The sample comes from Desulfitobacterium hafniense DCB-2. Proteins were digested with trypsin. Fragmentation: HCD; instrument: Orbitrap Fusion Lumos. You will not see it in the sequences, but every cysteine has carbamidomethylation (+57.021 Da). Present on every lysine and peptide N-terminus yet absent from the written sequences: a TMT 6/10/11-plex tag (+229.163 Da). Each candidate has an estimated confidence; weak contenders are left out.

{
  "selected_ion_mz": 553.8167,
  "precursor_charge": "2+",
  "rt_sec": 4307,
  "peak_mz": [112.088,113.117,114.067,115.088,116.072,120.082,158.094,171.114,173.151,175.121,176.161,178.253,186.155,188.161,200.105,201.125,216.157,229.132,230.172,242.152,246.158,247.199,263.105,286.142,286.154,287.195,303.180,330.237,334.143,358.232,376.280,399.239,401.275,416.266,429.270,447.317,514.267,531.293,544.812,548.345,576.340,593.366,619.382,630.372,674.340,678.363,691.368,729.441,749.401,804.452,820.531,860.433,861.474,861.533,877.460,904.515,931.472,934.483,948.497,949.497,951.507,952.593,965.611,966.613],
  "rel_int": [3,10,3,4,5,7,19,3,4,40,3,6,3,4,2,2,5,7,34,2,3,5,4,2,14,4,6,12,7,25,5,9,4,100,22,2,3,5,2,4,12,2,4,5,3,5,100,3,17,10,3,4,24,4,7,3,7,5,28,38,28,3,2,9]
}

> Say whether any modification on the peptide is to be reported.
Nope.

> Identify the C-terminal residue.
R = arginine.

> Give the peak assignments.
{"imm. R-NH3": 112.088, "imm. F": 120.082, "y1-NH3": 158.094, "internal LG": 171.114, "y1": 175.121, "y2-NH3": 229.132, "intact tag": 230.172, "internal LGA": 242.152, "y2": 246.158, "internal FD": 263.105, "internal DLG": 286.142, "y3-NH3": 286.154, "y3": 303.180, "a1": 330.237, "internal AFD": 334.143, "b1": 358.232, "y4-NH3": 399.239, "a2": 401.275, "y4": 416.266, "b2": 429.270, "y5-NH3": 514.267, "y5": 531.293, "p-H2O²⁺": 544.812, "a3": 548.345, "b3": 576.340, "b4-NH3": 674.340, "y6": 678.363, "b4": 691.368, "y7": 749.401, "b5": 804.452, "b6": 861.474}

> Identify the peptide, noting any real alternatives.
QAFDLGAR
Certainty: 99%

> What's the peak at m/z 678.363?
Peak at m/z 678.363, assigned y6: the last 6 residues (FDLGAR), charge 1+.